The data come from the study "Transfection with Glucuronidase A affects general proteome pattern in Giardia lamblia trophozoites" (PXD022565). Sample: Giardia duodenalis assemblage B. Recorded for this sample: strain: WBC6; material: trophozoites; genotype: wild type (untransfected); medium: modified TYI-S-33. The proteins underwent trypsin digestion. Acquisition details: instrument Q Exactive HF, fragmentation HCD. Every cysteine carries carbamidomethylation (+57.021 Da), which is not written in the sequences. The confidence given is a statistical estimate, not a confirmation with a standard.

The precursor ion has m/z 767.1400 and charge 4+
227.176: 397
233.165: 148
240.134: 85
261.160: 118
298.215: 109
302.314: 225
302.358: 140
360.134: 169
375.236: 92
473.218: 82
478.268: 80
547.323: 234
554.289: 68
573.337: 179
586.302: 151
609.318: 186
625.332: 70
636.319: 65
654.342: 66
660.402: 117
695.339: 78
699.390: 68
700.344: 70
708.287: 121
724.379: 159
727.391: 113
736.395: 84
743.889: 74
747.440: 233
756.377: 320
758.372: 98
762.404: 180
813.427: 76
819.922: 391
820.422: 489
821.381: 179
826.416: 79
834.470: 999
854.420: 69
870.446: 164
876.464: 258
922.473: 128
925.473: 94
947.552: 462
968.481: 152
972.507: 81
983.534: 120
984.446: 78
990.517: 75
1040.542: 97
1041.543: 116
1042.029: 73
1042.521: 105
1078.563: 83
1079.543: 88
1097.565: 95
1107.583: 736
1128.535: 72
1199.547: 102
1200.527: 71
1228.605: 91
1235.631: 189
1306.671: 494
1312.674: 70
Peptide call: NSTLHFLGLFSDGNVHSHINHLFSMLK (confidence 90%)
Formula: C139H209N39O38S
Calculated mass: 3064.5341 Da
Error: -1.1 ppm
Intensity explained: 11%
Protein match: phosphoglycerate mutase (2,3-diphosphoglycerate-independent) (QR46_1894, A0A132NVG4)
Location: 125-151
Measured neutral mass: 3064.531 Da
Marked peaks: {"y4": 478.268, "b11^2+": 609.318, "y5": 625.332, "b13^2+": 695.339, "b6": 700.344, "b7": 813.427, "b8": 870.446, "y17^2+": 968.481, "y8-NH3": 972.507, "b9": 983.534, "y18^2+": 1042.029}
Looks chimeric with: MSSIVKPPEAWFWYPITSR/3 at m/z 765.73, with y5 573.337, y6 736.395, y7 922.473, b10 1040.542